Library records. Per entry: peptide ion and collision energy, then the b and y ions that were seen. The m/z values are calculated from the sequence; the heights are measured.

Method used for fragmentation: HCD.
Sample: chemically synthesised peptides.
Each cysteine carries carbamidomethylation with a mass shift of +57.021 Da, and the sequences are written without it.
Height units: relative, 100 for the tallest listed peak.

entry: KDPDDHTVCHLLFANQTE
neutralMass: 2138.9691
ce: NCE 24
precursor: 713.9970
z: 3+
peak_list:
- {mz: 996.965, intensity: 21.0, assignment: "b(17) 2+"}
- {mz: 946.441, intensity: 100.0, assignment: "b(16) 2+"}
- {mz: 882.412, intensity: 58.0, assignment: "b(15) 2+"}
- {mz: 825.391, intensity: 55.0, assignment: "b(14) 2+"}
- {mz: 789.872, intensity: 34.0, assignment: "b(13) 2+"}
- {mz: 716.848, intensity: 20.0, assignment: "y(12) 2+"}
- {mz: 716.338, intensity: 42.0, assignment: "b(12) 2+"}
- {mz: 659.796, intensity: 22.0, assignment: "b(11) 2+"}
- {mz: 603.254, intensity: 13.0, assignment: "b(10) 2+"}
- {mz: 571.236, intensity: 8.0, assignment: "b(5)"}
- {mz: 377.167, intensity: 6.0, assignment: "y(3)"}
- {mz: 249.108, intensity: 82.0, assignment: "y(2)"}
- {mz: 244.129, intensity: 18.0, assignment: "b(2)"}
- {mz: 148.060, intensity: 63.0, assignment: "y(1)"}

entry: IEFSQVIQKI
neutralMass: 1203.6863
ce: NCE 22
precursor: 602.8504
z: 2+
peak_list:
- {mz: 1091.609, intensity: 8.0, assignment: "y(9)"}
- {mz: 1073.599, intensity: 4.0, assignment: "b(9)"}
- {mz: 962.567, intensity: 49.0, assignment: "y(8)"}
- {mz: 945.504, intensity: 15.0, assignment: "b(8)"}
- {mz: 817.445, intensity: 9.0, assignment: "b(7)"}
- {mz: 815.499, intensity: 14.0, assignment: "y(7)"}
- {mz: 728.466, intensity: 5.0, assignment: "y(6)"}
- {mz: 704.361, intensity: 14.0, assignment: "b(6)"}
- {mz: 605.293, intensity: 6.0, assignment: "b(5)"}
- {mz: 600.408, intensity: 9.0, assignment: "y(5)"}
- {mz: 546.308, intensity: 5.0, assignment: "y(9) 2+"}
- {mz: 537.303, intensity: 21.0, assignment: "b(9) 2+"}
- {mz: 501.340, intensity: 16.0, assignment: "y(4)"}
- {mz: 481.787, intensity: 18.0, assignment: "y(8) 2+"}
- {mz: 477.234, intensity: 3.0, assignment: "b(4)"}
- {mz: 390.202, intensity: 11.0, assignment: "b(3)"}
- {mz: 388.255, intensity: 19.0, assignment: "y(3)"}
- {mz: 260.197, intensity: 40.0, assignment: "y(2)"}
- {mz: 243.134, intensity: 100.0, assignment: "b(2)"}
- {mz: 132.102, intensity: 2.0, assignment: "y(1)"}

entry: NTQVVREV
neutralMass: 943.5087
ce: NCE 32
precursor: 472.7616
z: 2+
peak_list:
- {mz: 830.473, intensity: 5.7, assignment: "y(7)"}
- {mz: 729.425, intensity: 90.8, assignment: "y(6)"}
- {mz: 698.394, intensity: 1.1, assignment: "b(6)"}
- {mz: 601.367, intensity: 100.0, assignment: "y(5)"}
- {mz: 502.298, intensity: 79.3, assignment: "y(4)"}
- {mz: 443.225, intensity: 2.3, assignment: "b(4)"}
- {mz: 415.740, intensity: 2.3, assignment: "y(7) 2+"}
- {mz: 414.222, intensity: 2.3, assignment: "b(7) 2+"}
- {mz: 403.230, intensity: 36.8, assignment: "y(3)"}
- {mz: 365.216, intensity: 1.1, assignment: "y(6) 2+"}
- {mz: 344.156, intensity: 9.2, assignment: "b(3)"}
- {mz: 247.129, intensity: 2.3, assignment: "y(2)"}
- {mz: 216.098, intensity: 20.7, assignment: "b(2)"}
- {mz: 118.086, intensity: 12.6, assignment: "y(1)"}

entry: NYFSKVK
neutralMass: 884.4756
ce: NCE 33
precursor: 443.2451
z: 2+
peak_list:
- {mz: 771.440, intensity: 25.0, assignment: "y(6)"}
- {mz: 608.377, intensity: 100.0, assignment: "y(5)"}
- {mz: 461.308, intensity: 50.0, assignment: "y(4)"}
- {mz: 425.182, intensity: 7.0, assignment: "b(3)"}
- {mz: 386.224, intensity: 7.0, assignment: "y(6) 2+"}
- {mz: 374.276, intensity: 12.0, assignment: "y(3)"}
- {mz: 278.114, intensity: 12.0, assignment: "b(2)"}
- {mz: 246.181, intensity: 22.0, assignment: "y(2)"}
- {mz: 147.113, intensity: 43.0, assignment: "y(1)"}

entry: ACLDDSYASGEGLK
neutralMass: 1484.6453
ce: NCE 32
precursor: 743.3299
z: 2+
peak_list:
- {mz: 1254.585, intensity: 53.0, assignment: "y(12)"}
- {mz: 1141.501, intensity: 61.0, assignment: "y(11)"}
- {mz: 1026.474, intensity: 30.0, assignment: "y(10)"}
- {mz: 911.447, intensity: 30.0, assignment: "y(9)"}
- {mz: 824.415, intensity: 24.0, assignment: "y(8)"}
- {mz: 707.811, intensity: 2.0, assignment: "y(13) 2+"}
- {mz: 661.352, intensity: 37.0, assignment: "y(7)"}
- {mz: 627.796, intensity: 2.0, assignment: "y(12) 2+"}
- {mz: 590.314, intensity: 31.0, assignment: "y(6)"}
- {mz: 575.213, intensity: 4.0, assignment: "b(5)"}
- {mz: 503.282, intensity: 20.0, assignment: "y(5)"}
- {mz: 460.186, intensity: 6.0, assignment: "b(4)"}
- {mz: 446.261, intensity: 7.0, assignment: "y(4)"}
- {mz: 345.159, intensity: 8.0, assignment: "b(3)"}
- {mz: 317.218, intensity: 20.0, assignment: "y(3)"}
- {mz: 260.197, intensity: 4.0, assignment: "y(2)"}
- {mz: 232.075, intensity: 100.0, assignment: "b(2)"}
- {mz: 147.113, intensity: 11.0, assignment: "y(1)"}

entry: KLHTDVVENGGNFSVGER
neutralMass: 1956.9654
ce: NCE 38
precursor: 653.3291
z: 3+
peak_list:
- {mz: 1264.628, intensity: 2.0, assignment: "b(12)"}
- {mz: 1165.523, intensity: 9.0, assignment: "y(11)"}
- {mz: 1036.481, intensity: 24.0, assignment: "y(10)"}
- {mz: 922.438, intensity: 37.0, assignment: "y(9)"}
- {mz: 865.416, intensity: 23.0, assignment: "y(8)"}
- {mz: 808.395, intensity: 24.0, assignment: "y(7)"}
- {mz: 793.457, intensity: 18.0, assignment: "b(7)"}
- {mz: 706.352, intensity: 4.0, assignment: "b(13) 2+"}
- {mz: 595.320, intensity: 25.0, assignment: "b(5)"}
- {mz: 547.283, intensity: 100.0, assignment: "y(5)"}
- {mz: 480.293, intensity: 4.0, assignment: "b(4)"}
- {mz: 461.753, intensity: 2.0, assignment: "b(8) 2+"}
- {mz: 460.251, intensity: 46.0, assignment: "y(4)"}
- {mz: 397.232, intensity: 4.0, assignment: "b(7) 2+"}
- {mz: 379.245, intensity: 10.0, assignment: "b(3)"}
- {mz: 361.183, intensity: 49.0, assignment: "y(3)"}
- {mz: 347.698, intensity: 14.0, assignment: "b(6) 2+"}
- {mz: 304.162, intensity: 4.0, assignment: "y(2)"}
- {mz: 298.164, intensity: 12.0, assignment: "b(5) 2+"}
- {mz: 242.186, intensity: 6.0, assignment: "b(2)"}
- {mz: 175.119, intensity: 34.0, assignment: "y(1)"}